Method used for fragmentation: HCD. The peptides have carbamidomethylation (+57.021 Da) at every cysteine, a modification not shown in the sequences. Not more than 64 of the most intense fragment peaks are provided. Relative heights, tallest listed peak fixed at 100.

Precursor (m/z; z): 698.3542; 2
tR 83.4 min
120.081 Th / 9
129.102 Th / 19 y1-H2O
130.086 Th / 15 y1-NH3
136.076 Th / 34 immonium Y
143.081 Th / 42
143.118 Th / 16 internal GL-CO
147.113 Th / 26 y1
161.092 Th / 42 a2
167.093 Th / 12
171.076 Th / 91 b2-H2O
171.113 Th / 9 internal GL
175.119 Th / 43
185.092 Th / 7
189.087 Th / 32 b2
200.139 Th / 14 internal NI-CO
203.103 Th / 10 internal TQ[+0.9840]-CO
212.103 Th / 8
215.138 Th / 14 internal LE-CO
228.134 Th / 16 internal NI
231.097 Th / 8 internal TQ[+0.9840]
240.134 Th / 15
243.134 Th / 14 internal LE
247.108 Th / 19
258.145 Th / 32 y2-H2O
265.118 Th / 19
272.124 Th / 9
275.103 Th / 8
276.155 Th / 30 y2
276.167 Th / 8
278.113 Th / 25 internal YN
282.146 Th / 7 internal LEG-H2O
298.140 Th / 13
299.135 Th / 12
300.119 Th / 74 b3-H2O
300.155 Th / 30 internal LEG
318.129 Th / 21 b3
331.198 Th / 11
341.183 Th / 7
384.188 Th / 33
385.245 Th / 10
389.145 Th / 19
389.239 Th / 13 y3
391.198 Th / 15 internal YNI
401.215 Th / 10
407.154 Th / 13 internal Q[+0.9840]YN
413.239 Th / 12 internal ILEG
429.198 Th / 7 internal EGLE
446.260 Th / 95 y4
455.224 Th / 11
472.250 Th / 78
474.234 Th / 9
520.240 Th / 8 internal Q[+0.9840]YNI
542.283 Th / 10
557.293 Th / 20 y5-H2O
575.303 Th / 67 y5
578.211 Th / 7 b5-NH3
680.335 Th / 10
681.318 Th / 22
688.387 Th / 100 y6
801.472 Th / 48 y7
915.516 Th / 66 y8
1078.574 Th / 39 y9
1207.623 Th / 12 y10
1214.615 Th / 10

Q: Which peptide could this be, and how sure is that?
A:
  STQ[+0.9840]YNILEGLEK, 99%

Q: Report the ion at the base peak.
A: The ion y6 gives the peak at m/z 688.387; it corresponds to the last 6 residues (LEGLEK), charge 1+.